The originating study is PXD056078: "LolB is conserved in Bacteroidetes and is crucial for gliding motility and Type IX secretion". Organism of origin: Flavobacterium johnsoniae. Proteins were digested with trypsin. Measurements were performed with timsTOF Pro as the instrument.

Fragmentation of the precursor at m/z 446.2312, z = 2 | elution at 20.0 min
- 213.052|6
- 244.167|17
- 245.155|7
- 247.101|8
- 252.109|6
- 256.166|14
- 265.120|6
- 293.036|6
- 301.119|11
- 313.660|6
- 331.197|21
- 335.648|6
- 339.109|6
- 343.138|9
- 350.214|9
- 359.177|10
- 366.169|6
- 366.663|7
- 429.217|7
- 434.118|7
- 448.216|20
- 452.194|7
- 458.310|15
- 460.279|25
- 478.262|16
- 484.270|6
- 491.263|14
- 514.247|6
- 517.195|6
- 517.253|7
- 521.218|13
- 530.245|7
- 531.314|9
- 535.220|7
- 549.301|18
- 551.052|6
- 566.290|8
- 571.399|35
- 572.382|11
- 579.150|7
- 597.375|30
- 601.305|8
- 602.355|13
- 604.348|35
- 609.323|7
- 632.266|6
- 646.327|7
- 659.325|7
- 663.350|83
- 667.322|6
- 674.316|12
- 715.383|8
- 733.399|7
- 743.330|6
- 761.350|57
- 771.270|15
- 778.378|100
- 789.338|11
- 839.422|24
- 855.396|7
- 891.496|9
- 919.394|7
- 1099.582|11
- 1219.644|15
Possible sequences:
* LDNAFSPK, probability 99%
PTMs: none; Error: -2.2 ppm; Cleavages seen: 6 of 7; Measured neutral mass: 890.448 Da
Peak identities:
y2 244.167
y3 331.197
y4 478.262
y5 549.301
y6-NH3 646.327
y6 663.350
y7-NH3 761.350
y7 778.378